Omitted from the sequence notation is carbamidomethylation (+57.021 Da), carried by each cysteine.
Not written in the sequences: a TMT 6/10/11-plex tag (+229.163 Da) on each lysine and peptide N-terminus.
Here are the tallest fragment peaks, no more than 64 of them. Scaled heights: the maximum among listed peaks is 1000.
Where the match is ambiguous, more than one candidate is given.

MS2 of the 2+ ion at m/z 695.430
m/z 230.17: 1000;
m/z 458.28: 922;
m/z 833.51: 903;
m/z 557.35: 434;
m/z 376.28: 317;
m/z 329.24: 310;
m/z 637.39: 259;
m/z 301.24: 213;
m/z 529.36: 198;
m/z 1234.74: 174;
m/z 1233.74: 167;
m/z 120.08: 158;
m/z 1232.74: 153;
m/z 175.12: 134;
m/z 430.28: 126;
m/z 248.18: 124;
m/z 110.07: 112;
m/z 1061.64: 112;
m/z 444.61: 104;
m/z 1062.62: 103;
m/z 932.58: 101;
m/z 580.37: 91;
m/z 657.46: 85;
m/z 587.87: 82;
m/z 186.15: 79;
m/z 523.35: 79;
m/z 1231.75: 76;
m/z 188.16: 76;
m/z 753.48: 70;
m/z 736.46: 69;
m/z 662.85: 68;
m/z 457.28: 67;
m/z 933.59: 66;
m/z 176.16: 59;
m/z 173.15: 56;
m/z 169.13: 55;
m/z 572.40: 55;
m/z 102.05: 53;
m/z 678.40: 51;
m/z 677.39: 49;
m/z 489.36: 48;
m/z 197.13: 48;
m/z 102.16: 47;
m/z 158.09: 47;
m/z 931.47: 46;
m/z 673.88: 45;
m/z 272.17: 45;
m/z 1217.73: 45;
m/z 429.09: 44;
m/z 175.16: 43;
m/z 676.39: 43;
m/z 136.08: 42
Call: VEVPVGGFK (prob. 99%)
Elemental formula: C60[13C]8H110N12[15N]2O16; Monoisotopic mass: 1388.8433 Da; Matched intensity: 68%; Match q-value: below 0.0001; Precursor neutral mass: 1388.845 Da; Stretches of unproven order: none
Peak assignments:
* 376.28 = y1
* 523.35 = y2
* 580.37 = y3
* 637.39 = y4
* 736.46 = y5
* 833.51 = y6
* 932.58 = y7
* 329.24 = b1
* 458.28 = b2
* 557.35 = b3
* 753.48 = b5
* 301.24 = a1
* 430.28 = a2
* 529.36 = a3
* 169.13 = internal-VP-28
* 197.13 = internal-VP
* 102.05 = immonium E
* 120.08 = immonium F
* 230.17 = intact tag

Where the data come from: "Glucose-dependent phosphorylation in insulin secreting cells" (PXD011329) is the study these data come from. Sample organism: Rattus norvegicus. Recorded for this sample: strain: INS-1E; material: cell lysate; medium: Krebs-Ringer bicarbonate HEPES buffer; multiplexed conditions: high glucose 16.7 mM and low glucose 2.5 mM at 5, 30 and 60 min. Protein cleavage by trypsin. Measurements were performed with LTQ Orbitrap Elite as the instrument.